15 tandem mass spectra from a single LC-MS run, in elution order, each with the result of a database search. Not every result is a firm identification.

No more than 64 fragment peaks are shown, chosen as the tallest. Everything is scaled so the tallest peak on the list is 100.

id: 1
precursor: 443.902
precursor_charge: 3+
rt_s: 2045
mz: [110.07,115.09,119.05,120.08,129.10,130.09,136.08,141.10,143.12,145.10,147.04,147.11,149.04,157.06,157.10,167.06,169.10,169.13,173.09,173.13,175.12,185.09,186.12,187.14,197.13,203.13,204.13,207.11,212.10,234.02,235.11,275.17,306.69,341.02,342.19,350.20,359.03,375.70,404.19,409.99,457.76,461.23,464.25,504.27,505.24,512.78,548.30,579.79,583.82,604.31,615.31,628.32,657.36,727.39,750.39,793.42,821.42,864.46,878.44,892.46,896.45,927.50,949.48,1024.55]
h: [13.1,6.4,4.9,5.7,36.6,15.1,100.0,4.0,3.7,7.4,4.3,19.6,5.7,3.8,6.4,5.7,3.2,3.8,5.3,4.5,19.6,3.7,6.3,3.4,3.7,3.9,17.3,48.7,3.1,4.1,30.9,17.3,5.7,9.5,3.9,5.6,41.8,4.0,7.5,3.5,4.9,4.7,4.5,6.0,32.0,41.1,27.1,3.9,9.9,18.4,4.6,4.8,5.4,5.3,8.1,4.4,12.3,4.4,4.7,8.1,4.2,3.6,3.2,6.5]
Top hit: YAAPNRPVGEAGK
P(correct): 99%
What each peak is: y1 +K at 147.11 | y2 +G at 204.13 | y3 +A at 275.17 | y5 +GE at 461.23 | y7 +PV at 657.36 | y9 +NR at 927.50 | y9^2 at 464.25 | y10 +P at 1024.55 | y10^2 at 512.78 | y10^3 at 342.19 | y11^2 +A at 548.30 | y12^2 +A at 583.82 | b2 +YA at 235.11 | y1-H2O at 129.10 | y1-NH3 at 130.09 | y2-H2O at 186.12 | y10-NH3^2 at 504.27 | a2 at 207.11 | int(AP-CO) at 141.10 | int(VG) at 157.10 | int(AP) at 169.10 | int(PV-CO) at 169.13 | int(PV) at 197.13 | int(PN) at 212.10 | imm. Y at 136.08

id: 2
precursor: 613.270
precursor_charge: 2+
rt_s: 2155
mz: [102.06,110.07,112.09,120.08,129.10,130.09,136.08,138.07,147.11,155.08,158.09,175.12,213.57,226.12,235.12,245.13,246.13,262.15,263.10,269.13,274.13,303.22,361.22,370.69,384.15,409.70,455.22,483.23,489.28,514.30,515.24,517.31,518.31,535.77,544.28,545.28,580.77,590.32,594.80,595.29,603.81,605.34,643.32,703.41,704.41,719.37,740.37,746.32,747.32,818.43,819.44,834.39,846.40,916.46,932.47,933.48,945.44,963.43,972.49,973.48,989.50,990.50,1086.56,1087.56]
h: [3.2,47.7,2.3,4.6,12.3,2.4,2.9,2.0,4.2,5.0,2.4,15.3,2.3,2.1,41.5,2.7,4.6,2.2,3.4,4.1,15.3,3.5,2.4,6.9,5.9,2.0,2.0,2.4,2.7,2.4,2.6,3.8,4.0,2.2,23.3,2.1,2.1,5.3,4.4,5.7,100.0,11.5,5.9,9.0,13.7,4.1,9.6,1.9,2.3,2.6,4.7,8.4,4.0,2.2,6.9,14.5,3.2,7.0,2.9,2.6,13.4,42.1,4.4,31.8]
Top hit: DFEDETGEKR
P(correct): 90%
What each peak is: y1 +R at 175.12 | y2 +K at 303.22 | y4 +GE at 489.28 | y5 +T at 590.32 | y6 +E at 719.37 | y7 +D at 834.39 | y8 +E at 963.43 | b2 +DF at 263.10 | y1-NH3 at 158.09 | imm. E at 102.06 | imm. R-NH3 at 112.09 | imm. F at 120.08

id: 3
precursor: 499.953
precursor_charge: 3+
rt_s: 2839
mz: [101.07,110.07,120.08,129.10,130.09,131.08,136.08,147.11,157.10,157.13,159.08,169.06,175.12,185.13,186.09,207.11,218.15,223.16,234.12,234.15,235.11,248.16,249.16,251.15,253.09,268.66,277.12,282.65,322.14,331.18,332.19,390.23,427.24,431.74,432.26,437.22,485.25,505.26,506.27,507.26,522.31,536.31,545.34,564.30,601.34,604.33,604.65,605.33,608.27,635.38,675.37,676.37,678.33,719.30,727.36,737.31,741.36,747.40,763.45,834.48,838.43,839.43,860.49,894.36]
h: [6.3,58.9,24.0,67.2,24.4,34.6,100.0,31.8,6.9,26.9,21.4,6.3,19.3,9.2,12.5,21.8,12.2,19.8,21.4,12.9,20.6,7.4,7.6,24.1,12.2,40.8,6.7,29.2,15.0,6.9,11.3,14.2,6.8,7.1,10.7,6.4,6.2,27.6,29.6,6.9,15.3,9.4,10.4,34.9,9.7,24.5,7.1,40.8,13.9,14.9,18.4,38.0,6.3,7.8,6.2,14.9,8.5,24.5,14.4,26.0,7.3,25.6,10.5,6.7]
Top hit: VRGGGHVAQIYAIR via the M+1 peak
P(correct): 99%
What each peak is: y1 +R at 175.12 | y4 +YAI at 522.31 | y5 +I at 635.38 | y6 +Q at 763.45 | y7 +A at 834.48 | b5 at 427.24 | b6 +H at 564.30 | b6^2 at 282.65 | b7^2 +V at 332.19 | b9^2 +AQ at 431.74 | b12^2 +IYA at 605.33 | b2-NH3^2 at 120.08 | a6 at 536.31 | imm. Q at 101.07 | imm. H at 110.07 | imm. Y at 136.08

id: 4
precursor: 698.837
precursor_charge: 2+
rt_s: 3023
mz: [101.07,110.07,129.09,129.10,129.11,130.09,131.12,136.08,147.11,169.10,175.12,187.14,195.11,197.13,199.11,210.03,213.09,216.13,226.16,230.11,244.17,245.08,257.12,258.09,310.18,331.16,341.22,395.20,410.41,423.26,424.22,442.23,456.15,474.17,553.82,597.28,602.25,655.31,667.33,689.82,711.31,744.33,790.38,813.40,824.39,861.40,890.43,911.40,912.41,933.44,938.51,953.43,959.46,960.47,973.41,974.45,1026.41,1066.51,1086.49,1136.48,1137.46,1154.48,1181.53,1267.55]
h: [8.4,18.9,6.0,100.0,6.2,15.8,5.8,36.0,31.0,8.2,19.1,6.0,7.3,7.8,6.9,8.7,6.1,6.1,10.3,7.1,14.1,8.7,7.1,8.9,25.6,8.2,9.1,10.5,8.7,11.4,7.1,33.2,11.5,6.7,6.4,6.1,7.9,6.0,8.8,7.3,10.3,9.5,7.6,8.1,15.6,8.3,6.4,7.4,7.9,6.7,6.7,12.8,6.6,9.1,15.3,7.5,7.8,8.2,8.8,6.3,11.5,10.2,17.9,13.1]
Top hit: KLQDEDEDLYK via the M+1 peak
P(correct): 99%
What each peak is: y1 +K at 147.11 | y2 +Y at 310.18 | y3 +L at 423.26 | y5 +ED at 667.33 | y7 +ED at 911.40 | y8 +D at 1026.41 | y9 +Q at 1154.48 | y10 +L at 1267.55 | b8 at 973.41 | b9 +L at 1086.49 | y1-H2O at 129.10 | y1-NH3 at 130.09 | y9-H2O at 1136.48 | y9-NH3 at 1137.46 | b5-NH3 at 597.28 | precursor-NH3^2 at 689.82 | imm. Q at 101.07 | imm. Y at 136.08 | y7 isotope at 912.41

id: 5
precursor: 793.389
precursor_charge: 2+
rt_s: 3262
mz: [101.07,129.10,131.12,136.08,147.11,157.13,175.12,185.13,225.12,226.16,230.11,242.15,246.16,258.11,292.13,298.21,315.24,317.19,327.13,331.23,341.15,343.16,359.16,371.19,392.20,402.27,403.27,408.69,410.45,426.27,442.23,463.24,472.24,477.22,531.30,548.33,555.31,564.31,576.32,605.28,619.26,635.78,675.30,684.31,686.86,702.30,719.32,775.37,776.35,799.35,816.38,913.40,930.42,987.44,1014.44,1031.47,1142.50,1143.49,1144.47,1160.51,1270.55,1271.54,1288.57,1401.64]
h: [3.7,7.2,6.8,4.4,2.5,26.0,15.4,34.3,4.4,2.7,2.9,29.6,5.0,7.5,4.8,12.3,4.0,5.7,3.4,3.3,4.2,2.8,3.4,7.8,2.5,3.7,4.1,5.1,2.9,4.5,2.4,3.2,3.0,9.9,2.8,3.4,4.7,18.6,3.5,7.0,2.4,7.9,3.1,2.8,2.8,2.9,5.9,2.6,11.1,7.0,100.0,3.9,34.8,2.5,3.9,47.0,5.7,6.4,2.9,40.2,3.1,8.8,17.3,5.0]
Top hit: AILQETNPNNC[Propionamide]AAR
P(correct): 75%
What each peak is: y1 +R at 175.12 | y2 +A at 246.16 | y3 +A at 317.19 | y5 +NC[Propionamide] at 605.28 | y6 +N at 719.32 | y7 +P at 816.38 | y7^2 at 408.69 | y8 +N at 930.42 | y9 +T at 1031.47 | y10 +E at 1160.51 | y11 +Q at 1288.57 | y12 +L at 1401.64 | b2 +AI at 185.13 | b3 +L at 298.21 | b4 +Q at 426.27 | b5 +E at 555.31 | y6-NH3 at 702.30 | y7-NH3 at 799.35 | y8-NH3 at 913.40 | y9-NH3 at 1014.44 | y10-H2O at 1142.50 | y10-NH3 at 1143.49 | y11-H2O at 1270.55 | y11-NH3 at 1271.54 | y11-H2O^2 at 635.78 | a2 at 157.13 | int(QE-CO) at 230.11 | int(LQ) at 242.15 | int(QE) at 258.11 | int(QET-H2O) at 341.15 | int(QET) at 359.16 | int(LQE) at 371.19 | int(LQET) at 472.24 | imm. Q at 101.07

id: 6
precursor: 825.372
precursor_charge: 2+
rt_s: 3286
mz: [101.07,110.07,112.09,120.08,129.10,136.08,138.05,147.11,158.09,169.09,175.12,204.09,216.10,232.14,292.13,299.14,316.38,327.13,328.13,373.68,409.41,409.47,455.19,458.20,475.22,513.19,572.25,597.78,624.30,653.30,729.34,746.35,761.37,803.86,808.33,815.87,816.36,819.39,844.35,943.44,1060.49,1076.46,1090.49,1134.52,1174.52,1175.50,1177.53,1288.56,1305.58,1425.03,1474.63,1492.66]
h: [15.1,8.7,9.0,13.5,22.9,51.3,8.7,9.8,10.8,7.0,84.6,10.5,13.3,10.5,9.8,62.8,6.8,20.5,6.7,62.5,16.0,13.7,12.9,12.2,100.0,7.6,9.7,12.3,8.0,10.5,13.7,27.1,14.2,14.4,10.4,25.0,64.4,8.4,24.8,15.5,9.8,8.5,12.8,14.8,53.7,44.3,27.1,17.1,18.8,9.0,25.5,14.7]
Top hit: YYQSFVDRDNGER via the M+1 peak
P(correct): 99%
What each peak is: y1 +R at 175.12 | y4 +NGE at 475.22 | y6 +RD at 746.35 | y6^2 at 373.68 | y10^2 at 597.78 | b2 +YY at 327.13 | b3 +Q at 455.19 | b9 at 1174.52 | b10 +N at 1288.56 | b12 +GE at 1474.63 | y1-NH3 at 158.09 | y4-NH3 at 458.20 | y5-H2O at 572.25 | y6-NH3 at 729.34 | y7-NH3 at 844.35 | y9-NH3 at 1090.49 | y10-NH3 at 1177.53 | y11-NH3 at 1305.58 | y11-NH3^2 at 653.30 | a2 at 299.14 | precursor-H2O^2 at 815.87 | precursor-NH3^2 at 816.36 | int(QS) at 216.10 | int(YQ) at 292.13 | imm. Q at 101.07 | imm. R-NH3 at 112.09 | imm. F at 120.08 | imm. Y at 136.08

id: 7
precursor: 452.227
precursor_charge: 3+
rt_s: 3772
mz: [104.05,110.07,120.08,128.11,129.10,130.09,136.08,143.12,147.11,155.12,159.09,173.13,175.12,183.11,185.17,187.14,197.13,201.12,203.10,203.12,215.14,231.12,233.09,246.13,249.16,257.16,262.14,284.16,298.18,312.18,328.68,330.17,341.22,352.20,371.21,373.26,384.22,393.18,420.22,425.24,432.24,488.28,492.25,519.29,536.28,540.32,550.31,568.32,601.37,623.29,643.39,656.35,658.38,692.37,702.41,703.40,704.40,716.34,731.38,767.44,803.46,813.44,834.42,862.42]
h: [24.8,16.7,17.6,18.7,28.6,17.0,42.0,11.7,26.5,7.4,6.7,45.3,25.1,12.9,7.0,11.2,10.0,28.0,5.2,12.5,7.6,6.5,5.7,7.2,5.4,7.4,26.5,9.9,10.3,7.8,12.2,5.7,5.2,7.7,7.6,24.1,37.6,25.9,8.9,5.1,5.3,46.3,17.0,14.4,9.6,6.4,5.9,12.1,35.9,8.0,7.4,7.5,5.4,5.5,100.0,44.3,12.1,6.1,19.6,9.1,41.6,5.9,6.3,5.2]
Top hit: GGIRPSYMVMDK via the M+1 peak
P(correct): 99%
What each peak is: y1 +K at 147.11 | y2 +D at 262.14 | y3 +M at 393.18 | y4 +V at 492.25 | y5 +M at 623.29 | b6 at 568.32 | b7 +Y at 731.38 | b8 +M at 862.42 | y1-H2O at 129.10 | y1-NH3 at 130.09 | b6-H2O at 550.31 | a8 at 834.42 | imm. M at 104.05 | imm. Y at 136.08

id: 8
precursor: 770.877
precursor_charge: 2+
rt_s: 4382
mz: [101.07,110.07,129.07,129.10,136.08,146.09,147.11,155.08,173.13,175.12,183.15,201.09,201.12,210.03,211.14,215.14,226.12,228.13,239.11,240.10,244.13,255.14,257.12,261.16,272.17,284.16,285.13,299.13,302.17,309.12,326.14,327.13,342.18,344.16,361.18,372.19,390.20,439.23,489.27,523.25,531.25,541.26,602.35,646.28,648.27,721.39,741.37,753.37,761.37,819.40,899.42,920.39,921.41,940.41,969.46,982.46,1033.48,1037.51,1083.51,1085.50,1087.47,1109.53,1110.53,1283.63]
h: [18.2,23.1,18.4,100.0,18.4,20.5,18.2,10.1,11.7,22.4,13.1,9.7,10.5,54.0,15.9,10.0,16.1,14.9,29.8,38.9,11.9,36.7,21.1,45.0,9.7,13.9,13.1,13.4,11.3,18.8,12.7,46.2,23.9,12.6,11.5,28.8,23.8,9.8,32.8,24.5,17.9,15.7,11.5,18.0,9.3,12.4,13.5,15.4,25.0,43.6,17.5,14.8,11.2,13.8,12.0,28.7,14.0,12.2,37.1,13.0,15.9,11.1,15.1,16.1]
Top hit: QQSLTYGC[Carbamidomethyl]IVENK via the M+1 peak
P(correct): 99%
What each peak is: y1 +K at 147.11 | y2 +N at 261.16 | y3 +E at 390.20 | y4 +V at 489.27 | y5 +I at 602.35 | y7 +GC[Carbamidomethyl] at 819.40 | y8 +Y at 982.46 | y9 +T at 1083.51 | y11 +SL at 1283.63 | b2 +QQ at 257.12 | b3 +S at 344.16 | y1-H2O at 129.10 | y2-NH3 at 244.13 | y3-H2O at 372.19 | b2-H2O at 239.11 | b2-NH3 at 240.10 | b3-H2O at 326.14 | b3-NH3 at 327.13 | b4-H2O at 439.23 | b5-NH3 at 541.26 | b8-H2O at 920.39 | b9-H2O at 1033.48 | a1 at 101.07 | precursor-H2O^2 at 761.37 | int(SL-CO) at 173.13 | int(SL) at 201.12 | int(LT) at 215.14 | int(SLT-H2O) at 284.16 | int(SLT) at 302.17 | imm. Y at 136.08

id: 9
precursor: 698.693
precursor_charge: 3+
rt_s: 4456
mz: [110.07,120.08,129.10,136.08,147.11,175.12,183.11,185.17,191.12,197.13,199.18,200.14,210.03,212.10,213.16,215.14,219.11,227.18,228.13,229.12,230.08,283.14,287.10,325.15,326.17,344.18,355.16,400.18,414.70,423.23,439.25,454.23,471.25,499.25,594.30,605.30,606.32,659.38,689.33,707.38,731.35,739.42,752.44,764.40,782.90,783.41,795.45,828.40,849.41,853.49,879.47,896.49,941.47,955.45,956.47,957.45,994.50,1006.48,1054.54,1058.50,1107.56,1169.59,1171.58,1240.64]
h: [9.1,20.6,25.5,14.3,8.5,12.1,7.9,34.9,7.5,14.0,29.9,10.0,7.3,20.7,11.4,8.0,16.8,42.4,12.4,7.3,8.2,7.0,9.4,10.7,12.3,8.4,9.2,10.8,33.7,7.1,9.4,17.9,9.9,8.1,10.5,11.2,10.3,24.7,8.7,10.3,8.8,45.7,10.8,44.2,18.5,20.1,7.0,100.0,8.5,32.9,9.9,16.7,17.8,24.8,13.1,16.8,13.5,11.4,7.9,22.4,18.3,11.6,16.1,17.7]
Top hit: VLDSNPNIADLSDPNRPQK via the M+1 peak
P(correct): 90%
What each peak is: y1 +K at 147.11 | y6 at 739.42 | y8 +SD at 941.47 | y10 +DL at 1169.59 | y11 +A at 1240.64 | y14^2 +PNI at 782.90 | b2 +VL at 213.16 | y1-H2O at 129.10 | a2 at 185.17 | y14^2 isotope at 783.41

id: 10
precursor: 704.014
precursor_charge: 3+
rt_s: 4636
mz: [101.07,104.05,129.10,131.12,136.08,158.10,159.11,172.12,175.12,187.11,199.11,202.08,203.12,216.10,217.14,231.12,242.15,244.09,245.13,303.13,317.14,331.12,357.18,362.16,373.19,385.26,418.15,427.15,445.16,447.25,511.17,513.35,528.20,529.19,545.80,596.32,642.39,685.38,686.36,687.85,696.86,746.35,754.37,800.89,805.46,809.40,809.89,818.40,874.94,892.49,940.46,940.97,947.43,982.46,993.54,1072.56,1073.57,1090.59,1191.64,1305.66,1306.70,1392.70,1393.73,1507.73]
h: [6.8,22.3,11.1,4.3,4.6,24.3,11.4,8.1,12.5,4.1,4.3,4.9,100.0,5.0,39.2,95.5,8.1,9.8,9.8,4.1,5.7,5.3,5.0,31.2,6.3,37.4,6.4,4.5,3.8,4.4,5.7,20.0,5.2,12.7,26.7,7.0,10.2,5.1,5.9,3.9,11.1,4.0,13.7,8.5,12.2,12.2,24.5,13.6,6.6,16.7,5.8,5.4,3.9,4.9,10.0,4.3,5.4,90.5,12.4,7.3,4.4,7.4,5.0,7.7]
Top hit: not identified

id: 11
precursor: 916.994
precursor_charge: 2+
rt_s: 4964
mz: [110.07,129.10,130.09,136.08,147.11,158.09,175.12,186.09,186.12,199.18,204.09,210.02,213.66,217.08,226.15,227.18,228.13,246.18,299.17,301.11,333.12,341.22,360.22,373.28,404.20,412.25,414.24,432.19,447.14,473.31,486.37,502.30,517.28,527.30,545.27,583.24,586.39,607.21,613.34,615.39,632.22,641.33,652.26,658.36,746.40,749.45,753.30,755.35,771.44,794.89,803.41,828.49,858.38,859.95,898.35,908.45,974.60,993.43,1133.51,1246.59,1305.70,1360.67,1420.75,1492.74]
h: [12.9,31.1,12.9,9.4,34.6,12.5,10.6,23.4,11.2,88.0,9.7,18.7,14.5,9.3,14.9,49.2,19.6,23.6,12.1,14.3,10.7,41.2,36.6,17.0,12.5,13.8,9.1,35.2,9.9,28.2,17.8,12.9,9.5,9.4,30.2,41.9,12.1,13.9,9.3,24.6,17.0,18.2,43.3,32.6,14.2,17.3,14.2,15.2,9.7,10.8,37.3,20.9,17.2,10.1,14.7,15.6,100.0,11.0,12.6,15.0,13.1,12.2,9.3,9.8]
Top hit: IINADTDDPKYIINVK via the M+1 peak
P(correct): 99%
What each peak is: y1 +K at 147.11 | y2 +V at 246.18 | y3 +N at 360.22 | y4 +I at 473.31 | y5 +I at 586.39 | y6 +Y at 749.45 | y8 +PK at 974.60 | y11 +TDD at 1305.70 | y14^2 +NAD at 803.41 | y15^2 +I at 859.95 | b2 +II at 227.18 | b3 +N at 341.22 | b4 +A at 412.25 | b8 at 858.38 | b11 +PKY at 1246.59 | y1-H2O at 129.10 | y1-NH3 at 130.09 | y14-NH3^2 at 794.89 | a2 at 199.18 | int(NA-CO) at 158.09 | int(NA) at 186.09 | int(DT) at 217.08 | int(PK) at 226.15 | int(IN) at 228.13 | int(INA) at 299.17 | int(NAD) at 301.11 | int(PKYI) at 502.30 | int(PKYII) at 615.39 | imm. Y at 136.08

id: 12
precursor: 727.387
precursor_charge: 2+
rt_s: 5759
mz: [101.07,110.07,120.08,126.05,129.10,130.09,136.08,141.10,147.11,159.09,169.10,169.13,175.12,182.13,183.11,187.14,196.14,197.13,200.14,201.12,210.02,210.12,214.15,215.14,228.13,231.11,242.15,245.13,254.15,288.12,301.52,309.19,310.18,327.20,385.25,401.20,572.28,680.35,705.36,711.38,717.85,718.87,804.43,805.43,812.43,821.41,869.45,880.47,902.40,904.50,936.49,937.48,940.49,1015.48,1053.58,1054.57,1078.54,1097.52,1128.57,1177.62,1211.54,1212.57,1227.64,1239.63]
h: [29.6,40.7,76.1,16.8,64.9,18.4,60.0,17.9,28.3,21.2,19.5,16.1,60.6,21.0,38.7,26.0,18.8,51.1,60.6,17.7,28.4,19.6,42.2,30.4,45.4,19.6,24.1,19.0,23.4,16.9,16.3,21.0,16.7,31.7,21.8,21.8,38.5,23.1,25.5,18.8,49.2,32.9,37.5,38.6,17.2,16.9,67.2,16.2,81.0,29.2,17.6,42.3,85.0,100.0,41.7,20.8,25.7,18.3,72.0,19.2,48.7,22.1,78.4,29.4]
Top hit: LTGELAGTYYPLR
P(correct): 99%
What each peak is: y1 +R at 175.12 | y3 +PL at 385.25 | y5 +YY at 711.38 | y6 +T at 812.43 | y7 +G at 869.45 | y8 +A at 940.49 | y9 +L at 1053.58 | y11 +GE at 1239.63 | b2 +LT at 215.14 | b4 +GE at 401.20 | b2-H2O at 197.13 | b3-H2O at 254.15 | a2 at 187.14 | precursor-NH3^2 at 718.87 | int(LAG) at 242.15 | int(TGE) at 288.12 | imm. Y at 136.08

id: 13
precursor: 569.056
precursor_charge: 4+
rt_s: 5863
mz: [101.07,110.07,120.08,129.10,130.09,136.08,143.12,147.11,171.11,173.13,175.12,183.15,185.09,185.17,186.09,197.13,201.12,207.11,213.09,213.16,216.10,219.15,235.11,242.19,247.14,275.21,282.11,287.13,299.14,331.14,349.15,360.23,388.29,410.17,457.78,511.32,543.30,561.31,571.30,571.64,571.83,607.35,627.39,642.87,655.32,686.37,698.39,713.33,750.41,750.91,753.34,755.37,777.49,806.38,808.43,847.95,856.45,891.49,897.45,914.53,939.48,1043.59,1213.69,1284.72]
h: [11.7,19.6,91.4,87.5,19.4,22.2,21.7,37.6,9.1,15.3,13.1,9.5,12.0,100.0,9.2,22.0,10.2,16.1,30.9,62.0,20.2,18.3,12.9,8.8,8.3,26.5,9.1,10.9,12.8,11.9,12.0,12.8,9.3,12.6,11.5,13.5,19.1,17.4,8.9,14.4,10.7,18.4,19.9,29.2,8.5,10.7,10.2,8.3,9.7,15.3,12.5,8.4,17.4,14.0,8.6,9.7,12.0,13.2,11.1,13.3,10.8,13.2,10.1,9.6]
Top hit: IVFSNPDSQAAVEHFELLKK via the M+1 peak
P(correct): 99%
What each peak is: y1 +K at 147.11 | y2 +K at 275.21 | y3 +L at 388.29 | y6 +FEL at 777.49 | y7 +H at 914.53 | y7^2 at 457.78 | y8 +E at 1043.59 | y9^2 +V at 571.83 | y10 +A at 1213.69 | y10^2 at 607.35 | y11 +A at 1284.72 | y11^2 at 642.87 | y13^2 +SQ at 750.41 | y15^2 +PD at 856.45 | y15^3 at 571.30 | b2 +IV at 213.16 | b3 +F at 360.23 | b5 +SN at 561.31 | y1-H2O at 129.10 | y1-NH3 at 130.09 | y12-NH3^2 at 698.39 | y15-NH3^2 at 847.95 | b5-H2O at 543.30 | b7-H2O at 755.37 | a2 at 185.17 | int(AV-CO) at 143.12 | int(AV) at 171.11 | int(PD-CO) at 185.09 | int(FS-CO) at 207.11 | int(PD) at 213.09 | int(SQ) at 216.10 | int(VF-CO) at 219.15 | int(FS) at 235.11 | int(LK) at 242.19 | int(VF) at 247.14 | int(SQA) at 287.13 | int(SNP) at 299.14 | int(FSN-H2O) at 331.14 | int(FSN) at 349.15 | imm. Q at 101.07 | imm. H at 110.07 | imm. F at 120.08 | y15^3 isotope at 571.64 | y13^2 isotope at 750.91

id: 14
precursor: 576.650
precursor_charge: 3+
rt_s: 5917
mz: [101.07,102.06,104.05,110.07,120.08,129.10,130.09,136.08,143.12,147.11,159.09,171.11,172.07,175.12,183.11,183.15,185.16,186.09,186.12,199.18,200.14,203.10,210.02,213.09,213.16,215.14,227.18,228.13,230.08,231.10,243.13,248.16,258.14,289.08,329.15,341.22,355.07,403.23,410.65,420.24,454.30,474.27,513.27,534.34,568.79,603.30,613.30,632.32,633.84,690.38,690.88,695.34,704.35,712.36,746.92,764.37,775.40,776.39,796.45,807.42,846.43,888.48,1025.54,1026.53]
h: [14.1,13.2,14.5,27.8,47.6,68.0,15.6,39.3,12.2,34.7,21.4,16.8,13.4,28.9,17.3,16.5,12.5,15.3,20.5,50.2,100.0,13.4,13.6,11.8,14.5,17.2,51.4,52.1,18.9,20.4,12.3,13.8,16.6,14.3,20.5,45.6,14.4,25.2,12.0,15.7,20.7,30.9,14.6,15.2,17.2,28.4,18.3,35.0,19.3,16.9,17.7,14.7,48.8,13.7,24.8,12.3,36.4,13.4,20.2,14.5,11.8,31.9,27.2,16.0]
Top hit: NLILIEANAATEAGAQK via the M+1 peak
P(correct): 98%
What each peak is: y1 +K at 147.11 | y4 +GAQ at 403.23 | y5 +A at 474.27 | y6 +E at 603.30 | y7 +T at 704.35 | y8 +A at 775.40 | y9 +A at 846.43 | b2 +NL at 228.13 | b3 +I at 341.22 | b4 +L at 454.30 | y1-H2O at 129.10 | y1-NH3 at 130.09 | y2-NH3 at 258.14 | a2 at 200.14 | int(EAGA) at 329.15 | imm. Q at 101.07 | imm. E at 102.06

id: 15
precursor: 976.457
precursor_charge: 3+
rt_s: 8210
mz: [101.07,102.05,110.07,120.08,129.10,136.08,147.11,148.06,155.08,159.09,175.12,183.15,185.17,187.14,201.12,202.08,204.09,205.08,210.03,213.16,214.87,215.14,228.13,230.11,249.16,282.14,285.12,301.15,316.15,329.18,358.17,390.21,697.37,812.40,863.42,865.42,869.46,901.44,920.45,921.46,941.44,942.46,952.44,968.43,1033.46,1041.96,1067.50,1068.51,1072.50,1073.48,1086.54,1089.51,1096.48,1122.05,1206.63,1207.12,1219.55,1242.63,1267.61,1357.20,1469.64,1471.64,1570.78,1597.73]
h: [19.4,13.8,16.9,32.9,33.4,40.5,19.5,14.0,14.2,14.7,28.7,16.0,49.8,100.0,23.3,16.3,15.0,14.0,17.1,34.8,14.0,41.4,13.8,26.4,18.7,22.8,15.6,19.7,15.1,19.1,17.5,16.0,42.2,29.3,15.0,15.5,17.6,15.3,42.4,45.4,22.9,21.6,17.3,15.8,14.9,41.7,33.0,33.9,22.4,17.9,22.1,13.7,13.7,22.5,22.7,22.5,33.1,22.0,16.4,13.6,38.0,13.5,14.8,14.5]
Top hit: TINSTVDLPTTWQSYFMEDGHLTNR via the M+1 peak
P(correct): 95%
Lower-ranked matches: TIN[Deamidated]STVDLPTTWQSYFMEDGHLTNR (5%)
Deamidation and a 13C precursor both add about 1 Da.
What each peak is (best match): y1 +R at 175.12 | y3 +TN at 390.21 | y6 +GHL at 697.37 | y7 +D at 812.40 | y8 +E at 941.44 | y9 +M at 1072.50 | y10 +F at 1219.55 | y12 +SY at 1469.64 | y13 +Q at 1597.73 | y17^2 at 1041.96 | b2 +TI at 215.14 | b3 +N at 329.18 | y17-NH3^2 at 1033.46 | y18-H2O^2 at 1089.51 | a2 at 187.14 | int(TVD) at 316.15 | imm. Q at 101.07 | imm. E at 102.05 | imm. H at 110.07 | imm. F at 120.08 | imm. Y at 136.08 | imm. W at 159.09

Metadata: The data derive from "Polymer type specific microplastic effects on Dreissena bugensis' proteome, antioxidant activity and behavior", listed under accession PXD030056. The sample derives from Dreissena rostriformis bugensis. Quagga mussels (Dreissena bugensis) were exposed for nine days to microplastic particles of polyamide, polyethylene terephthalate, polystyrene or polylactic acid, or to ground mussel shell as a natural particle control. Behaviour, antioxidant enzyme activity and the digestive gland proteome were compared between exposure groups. Sample details: material: digestive gland. The enzyme used for digestion was trypsin. The instrument was Q Exactive HF-X.